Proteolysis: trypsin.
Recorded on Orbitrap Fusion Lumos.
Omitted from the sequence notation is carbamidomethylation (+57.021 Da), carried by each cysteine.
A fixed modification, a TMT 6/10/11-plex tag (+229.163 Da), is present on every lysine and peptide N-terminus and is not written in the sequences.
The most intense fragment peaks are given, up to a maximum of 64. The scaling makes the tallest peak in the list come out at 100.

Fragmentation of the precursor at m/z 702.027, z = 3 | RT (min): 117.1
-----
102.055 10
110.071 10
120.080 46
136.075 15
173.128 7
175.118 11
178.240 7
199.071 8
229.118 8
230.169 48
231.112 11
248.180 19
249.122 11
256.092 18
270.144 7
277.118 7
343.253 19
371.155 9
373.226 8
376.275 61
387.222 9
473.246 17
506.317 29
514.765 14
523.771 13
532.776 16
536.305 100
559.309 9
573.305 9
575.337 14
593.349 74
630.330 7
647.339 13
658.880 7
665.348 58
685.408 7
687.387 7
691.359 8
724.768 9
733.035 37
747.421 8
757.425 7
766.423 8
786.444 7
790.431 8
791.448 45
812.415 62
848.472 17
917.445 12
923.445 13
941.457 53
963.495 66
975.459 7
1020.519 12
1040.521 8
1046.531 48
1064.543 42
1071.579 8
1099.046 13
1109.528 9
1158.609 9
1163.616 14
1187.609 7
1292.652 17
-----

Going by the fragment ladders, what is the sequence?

The precursor at m/z 702.027 with charge 3+ has a neutral mass of 2103.059 Da.

y series read C-terminus first; origin at water plus a proton (19.018):
y1 376.275: +357.257 = K(+229.16)
y2 536.305: +160.030 = C(+57.02)
y3 665.348: +129.043 = E
y4 812.415: +147.067 = F
y5 941.457: +129.042 = E
y6 1040.521: +99.064 = V
Difference between MH+ and the last y ion: 1063.55 = residues left unassigned

With a proton (1.007) as the starting point, the b ladder from the N-terminus reads:
b1 343.253: +342.246 = L/I with the terminal +229.16
b2 506.317: +163.064 = Y
b3 593.349: +87.032 = S
b5 791.448: +198.099 = possibly P + T
b6 848.472: +57.024 = G
b7 963.495: +115.023 = D
b8 1064.543: +101.048 = T
b9 1163.616: +99.073 = V
b10 1292.652: +129.036 = E

So far the sequence reads LYS<198.099>GDTVEFECK, with masses in place of the unread parts. L stands for leucine or isoleucine, which have the same mass.

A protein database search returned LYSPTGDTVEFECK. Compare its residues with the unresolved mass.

Gap 198.099 -> PT (198.100)
Peptide mass: 2103.060 Da (calculated).

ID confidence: 99%
Peak assignments:
ion	m/z
y1	376.275
y2	536.305
y3	665.348
y4	812.415
y5	941.457
y6	1040.521
b1	343.253
b2	506.317
b3	593.349
b5	791.448
b6	848.472
b7	963.495
b8	1064.543
b9	1163.616
b10	1292.652
y3-H2O	647.339
y5-H2O	923.445
b3-H2O	575.337
b8-H2O	1046.531
int VE	229.118
int EF-CO	249.122
int EF	277.118
int PTGD	371.155
immonium E	102.055
immonium F	120.080
immonium Y	136.075
tag ion	230.169